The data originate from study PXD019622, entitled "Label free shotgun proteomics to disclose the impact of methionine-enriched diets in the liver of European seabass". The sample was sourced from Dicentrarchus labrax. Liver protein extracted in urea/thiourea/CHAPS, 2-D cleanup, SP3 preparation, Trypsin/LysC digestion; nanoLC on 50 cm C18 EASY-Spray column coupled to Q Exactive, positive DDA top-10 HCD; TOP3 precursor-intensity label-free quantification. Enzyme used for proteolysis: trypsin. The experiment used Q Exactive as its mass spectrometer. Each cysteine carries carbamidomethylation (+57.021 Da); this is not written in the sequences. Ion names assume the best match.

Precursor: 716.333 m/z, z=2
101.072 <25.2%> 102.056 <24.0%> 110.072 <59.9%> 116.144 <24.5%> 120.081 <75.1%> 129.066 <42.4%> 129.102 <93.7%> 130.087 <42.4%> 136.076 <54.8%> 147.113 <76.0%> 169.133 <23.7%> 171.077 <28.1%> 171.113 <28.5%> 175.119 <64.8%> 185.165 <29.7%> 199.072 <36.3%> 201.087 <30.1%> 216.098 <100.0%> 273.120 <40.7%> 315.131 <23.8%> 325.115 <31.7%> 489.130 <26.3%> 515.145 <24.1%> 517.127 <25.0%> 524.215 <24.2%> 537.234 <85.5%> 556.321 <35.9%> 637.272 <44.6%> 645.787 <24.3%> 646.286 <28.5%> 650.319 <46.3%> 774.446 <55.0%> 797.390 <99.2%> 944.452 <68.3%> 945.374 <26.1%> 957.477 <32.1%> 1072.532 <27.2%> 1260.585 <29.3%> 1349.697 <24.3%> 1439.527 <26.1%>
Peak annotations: imm. Q (101.07), imm. E (102.06), imm. F (120.08), y(1)-H2O (129.10), y(1)-NH3 (130.09), y(1) (147.11), b(2)-NH3 (199.07), b(2) (216.10), b(3) (273.12), y(4) (537.23), y(5) (650.32), y(6) (797.39), y(7) (944.45)
Top hit: TNGSQFFICTEK (secure)
Modifications: only the fixed ones; Elemental formula: C62H94N16O21S; Theoretical neutral mass: 1430.6500 Da; Share of listed intensity explained: 48%; Bonds covered: 7 of 11; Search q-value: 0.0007; Protein match: Peptidyl-prolyl cis-trans isomerase (ppiaa, A0A8P4GLS2); Species: Dicentrarchus labrax; Cleavage: one end was not made by the enzyme; Stretches of unproven order: T1-N2, S4-Q5, C9-E11